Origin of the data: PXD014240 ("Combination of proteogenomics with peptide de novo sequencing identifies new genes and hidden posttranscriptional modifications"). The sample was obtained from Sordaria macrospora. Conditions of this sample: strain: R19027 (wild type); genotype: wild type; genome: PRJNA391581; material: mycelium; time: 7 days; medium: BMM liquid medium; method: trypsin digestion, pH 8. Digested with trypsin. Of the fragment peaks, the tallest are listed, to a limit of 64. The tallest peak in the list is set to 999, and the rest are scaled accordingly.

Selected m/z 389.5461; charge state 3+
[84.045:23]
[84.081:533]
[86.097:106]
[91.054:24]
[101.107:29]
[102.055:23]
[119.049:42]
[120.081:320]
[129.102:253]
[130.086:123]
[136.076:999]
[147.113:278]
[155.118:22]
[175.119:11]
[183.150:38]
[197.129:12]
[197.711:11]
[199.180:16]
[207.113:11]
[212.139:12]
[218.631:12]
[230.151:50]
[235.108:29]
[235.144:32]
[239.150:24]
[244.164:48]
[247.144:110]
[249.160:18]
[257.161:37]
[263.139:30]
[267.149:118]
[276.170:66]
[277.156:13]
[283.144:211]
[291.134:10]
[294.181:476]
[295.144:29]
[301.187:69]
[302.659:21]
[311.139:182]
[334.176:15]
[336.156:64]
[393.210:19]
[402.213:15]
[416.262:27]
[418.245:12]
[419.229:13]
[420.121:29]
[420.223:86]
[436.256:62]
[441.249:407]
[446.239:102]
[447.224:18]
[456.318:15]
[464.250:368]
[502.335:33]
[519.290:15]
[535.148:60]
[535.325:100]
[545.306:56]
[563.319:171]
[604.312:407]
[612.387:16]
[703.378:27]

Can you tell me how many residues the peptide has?
Peptide length = 9 residues.

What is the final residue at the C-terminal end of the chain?
Lysine, i.e. K.

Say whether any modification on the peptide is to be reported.
No modifications to list.

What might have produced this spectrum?
- KTAYVYFFK [0.99]

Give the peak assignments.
[(136.08, "imm(Y)"), (84.08, "imm(K-NH3)"), (294.18, "y2"), (604.31, "y4"), (441.25, "y3"), (464.25, "b4"), (120.08, "imm(F)"), (147.11, "y1"), (129.10, "y1-H2O"), (283.14, "int(YF-CO)"), (311.14, "int(YF)"), (563.32, "b5"), (130.09, "y1-NH3"), (267.15, "int(FF-CO)"), (446.24, "b4-H2O"), (535.33, "a5"), (301.19, "b3"), (276.17, "y2-H2O"), (336.16, "int(TAY)"), (436.26, "a4"), (545.31, "b5-H2O"), (230.15, "b2"), (235.14, "int(YV-CO)"), (263.14, "int(YV)"), (235.11, "int(AY)"), (101.11, "a1"), (295.14, "int(FF)"), (703.38, "y5"), (302.66, "y4²⁺"), (447.22, "b4-NH3"), (334.18, "int(AYV)"), (277.16, "y2-NH3"), (212.14, "b2-H2O"), (207.11, "int(AY-CO)")]

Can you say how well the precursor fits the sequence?
Error in ppm: -0.6 (calculated m/z 389.5463).